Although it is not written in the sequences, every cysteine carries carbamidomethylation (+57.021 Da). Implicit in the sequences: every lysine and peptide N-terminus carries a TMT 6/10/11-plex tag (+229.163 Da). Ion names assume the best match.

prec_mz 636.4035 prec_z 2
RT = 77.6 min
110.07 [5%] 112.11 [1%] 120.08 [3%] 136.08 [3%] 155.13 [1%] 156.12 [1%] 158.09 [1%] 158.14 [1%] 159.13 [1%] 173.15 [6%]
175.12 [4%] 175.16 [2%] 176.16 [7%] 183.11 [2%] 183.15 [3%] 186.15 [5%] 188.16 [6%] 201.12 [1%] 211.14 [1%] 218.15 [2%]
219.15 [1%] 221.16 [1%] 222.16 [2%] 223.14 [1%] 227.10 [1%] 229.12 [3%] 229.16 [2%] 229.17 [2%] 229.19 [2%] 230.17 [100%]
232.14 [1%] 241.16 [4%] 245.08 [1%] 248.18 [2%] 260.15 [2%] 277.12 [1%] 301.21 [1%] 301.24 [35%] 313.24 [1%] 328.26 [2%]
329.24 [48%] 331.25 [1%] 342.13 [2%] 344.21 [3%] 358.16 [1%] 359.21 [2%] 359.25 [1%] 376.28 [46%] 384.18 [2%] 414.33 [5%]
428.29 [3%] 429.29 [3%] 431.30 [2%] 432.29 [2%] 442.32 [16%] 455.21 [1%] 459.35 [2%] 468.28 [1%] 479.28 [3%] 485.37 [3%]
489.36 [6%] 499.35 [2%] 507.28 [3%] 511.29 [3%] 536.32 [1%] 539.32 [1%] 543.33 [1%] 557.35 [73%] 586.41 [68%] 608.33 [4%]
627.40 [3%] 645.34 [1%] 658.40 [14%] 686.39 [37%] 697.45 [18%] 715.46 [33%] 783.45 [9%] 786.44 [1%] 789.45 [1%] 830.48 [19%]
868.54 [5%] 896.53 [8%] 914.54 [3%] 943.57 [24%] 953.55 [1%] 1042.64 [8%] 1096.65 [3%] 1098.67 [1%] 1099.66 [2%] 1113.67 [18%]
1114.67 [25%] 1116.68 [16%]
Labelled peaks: 376.28 y1, 489.36 y2, 586.41 y3, 715.46 y4, 830.48 y5, 943.57 y6, 329.24 b1, 442.32 b2, 557.35 b3, 686.39 b4, 783.45 b5, 896.53 b6, 359.25 y1-NH3, 697.45 y4-H2O, 301.24 a1, 414.33 a2, 658.40 a4, 868.54 a6, 627.40 p-H2O 2+, 183.15 int PI-CO, 201.12 int ID-CO, 211.14 int PI, 227.10 int EP, 229.12 int ID, 245.08 int DE, 342.13 int DEP, 358.16 int IDE, 455.21 int IDEP, 230.17 intact tag
Top candidate: VIDEPIK
Reliability: 0.99
Competing matches: nothing close
Calculated monoisotopic mass: 1270.7902 Da
Organism: Saccharomyces cerevisiae
Observed mass: 1270.792 Da
Order taken from the database: none

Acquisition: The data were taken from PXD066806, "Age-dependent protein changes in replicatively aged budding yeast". Organism of origin: Saccharomyces cerevisiae. Recorded for this sample: strain: BY4743 (diploid); material: isolated nuclei. Peptides were generated by digestion with trypsin. Instrument = Q Exactive.